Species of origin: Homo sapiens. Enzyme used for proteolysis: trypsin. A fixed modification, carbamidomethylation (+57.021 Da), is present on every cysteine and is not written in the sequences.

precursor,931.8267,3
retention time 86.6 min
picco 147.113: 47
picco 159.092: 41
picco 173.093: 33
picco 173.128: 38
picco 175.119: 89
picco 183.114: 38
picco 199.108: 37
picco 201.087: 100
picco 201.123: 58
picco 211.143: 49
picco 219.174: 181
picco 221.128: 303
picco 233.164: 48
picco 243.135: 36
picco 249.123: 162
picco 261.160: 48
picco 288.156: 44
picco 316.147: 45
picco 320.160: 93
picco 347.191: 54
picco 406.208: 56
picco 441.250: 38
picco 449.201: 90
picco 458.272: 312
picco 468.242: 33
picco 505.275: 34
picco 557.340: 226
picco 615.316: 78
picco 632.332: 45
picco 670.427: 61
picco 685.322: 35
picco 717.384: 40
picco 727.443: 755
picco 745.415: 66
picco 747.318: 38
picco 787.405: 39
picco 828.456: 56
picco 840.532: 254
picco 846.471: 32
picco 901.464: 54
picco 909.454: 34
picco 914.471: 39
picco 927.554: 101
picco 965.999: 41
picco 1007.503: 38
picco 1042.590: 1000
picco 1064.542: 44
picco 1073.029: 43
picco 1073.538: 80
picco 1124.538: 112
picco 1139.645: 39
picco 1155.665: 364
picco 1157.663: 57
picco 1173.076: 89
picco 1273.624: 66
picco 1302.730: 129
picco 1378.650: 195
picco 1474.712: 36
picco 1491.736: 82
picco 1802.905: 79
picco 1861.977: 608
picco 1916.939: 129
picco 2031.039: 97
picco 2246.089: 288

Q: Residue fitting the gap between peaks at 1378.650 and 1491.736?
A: The peaks are 113.086 apart, matching leucine or isoleucine (L/I) with residue mass 113.084.

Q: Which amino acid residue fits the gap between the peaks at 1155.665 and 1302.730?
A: A residue mass of 147.068, that of phenylalanine (F), matches the observed gap of 147.065.

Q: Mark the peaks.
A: 175.119 [y1 +R]; 458.272 [y4 +PSV]; 557.340 [y5 +V]; 670.427 [y6 +I]; 727.443 [y7 +G]; 840.532 [y8 +I]; 927.554 [y9 +S]; 1042.590 [y10 +N(+0.98)]; 1155.665 [y11 +I]; 1302.730 [y12 +F]; 632.332 [b6]; 745.415 [b7 +L]; 846.471 [b8 +T]; 1378.650 [b13]; 1491.736 [b14 +L]; 441.250 [y4-NH3]; 221.128 [y4-NH3²⁺]; 965.999 [y18-NH3²⁺]; 2031.039 [y19-H2O]; 615.316 [b6-NH3]; 828.456 [b8-H2O]; 1474.712 [b14-NH3]; 173.128 [internal TV-CO]; 183.114 [internal TV-H2O]; 201.123 [internal TV]; 233.164 [internal LF-CO]; 261.160 [internal LF]; 316.147 [internal SDL]

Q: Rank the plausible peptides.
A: FGLNTVLTTDNSDLFIN(+0.98)SIGIVPSVR, probability 0.98